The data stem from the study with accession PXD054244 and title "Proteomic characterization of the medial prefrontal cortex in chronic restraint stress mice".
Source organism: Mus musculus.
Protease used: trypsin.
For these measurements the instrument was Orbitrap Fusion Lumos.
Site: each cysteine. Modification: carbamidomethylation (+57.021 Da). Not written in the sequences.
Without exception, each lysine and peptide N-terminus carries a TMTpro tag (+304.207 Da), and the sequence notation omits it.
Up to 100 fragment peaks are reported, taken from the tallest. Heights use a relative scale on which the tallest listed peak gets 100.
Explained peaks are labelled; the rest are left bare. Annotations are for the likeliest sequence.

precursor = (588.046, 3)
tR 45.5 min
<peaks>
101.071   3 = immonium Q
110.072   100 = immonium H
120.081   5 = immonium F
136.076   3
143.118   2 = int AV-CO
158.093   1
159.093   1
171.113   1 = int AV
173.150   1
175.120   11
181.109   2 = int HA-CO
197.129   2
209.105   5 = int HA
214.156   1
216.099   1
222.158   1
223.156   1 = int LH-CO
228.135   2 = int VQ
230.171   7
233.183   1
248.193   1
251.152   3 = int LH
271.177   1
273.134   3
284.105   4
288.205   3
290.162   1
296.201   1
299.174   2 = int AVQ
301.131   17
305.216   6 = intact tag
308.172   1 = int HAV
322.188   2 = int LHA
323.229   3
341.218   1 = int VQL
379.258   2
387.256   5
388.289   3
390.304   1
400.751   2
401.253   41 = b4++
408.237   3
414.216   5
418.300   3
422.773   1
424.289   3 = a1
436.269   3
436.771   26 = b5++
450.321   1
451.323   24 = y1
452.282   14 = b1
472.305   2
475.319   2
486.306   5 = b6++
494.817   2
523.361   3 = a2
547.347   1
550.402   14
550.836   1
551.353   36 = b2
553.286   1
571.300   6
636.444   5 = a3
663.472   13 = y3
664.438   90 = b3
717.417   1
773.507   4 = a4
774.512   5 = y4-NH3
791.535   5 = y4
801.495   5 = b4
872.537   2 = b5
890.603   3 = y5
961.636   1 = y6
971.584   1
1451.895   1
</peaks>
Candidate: FVLHAVQLVK
ID confidence: 99%
Modifications: only the fixed ones
Calculated mass: 1761.1162 Da
Share of listed intensity explained: 77%
Bond coverage: 8 of 9
Protein: Tripeptidyl-peptidase 2 (Tpp2, Q64514)
Protein positions: 688-697
Order not shown by the fragments: L8-V9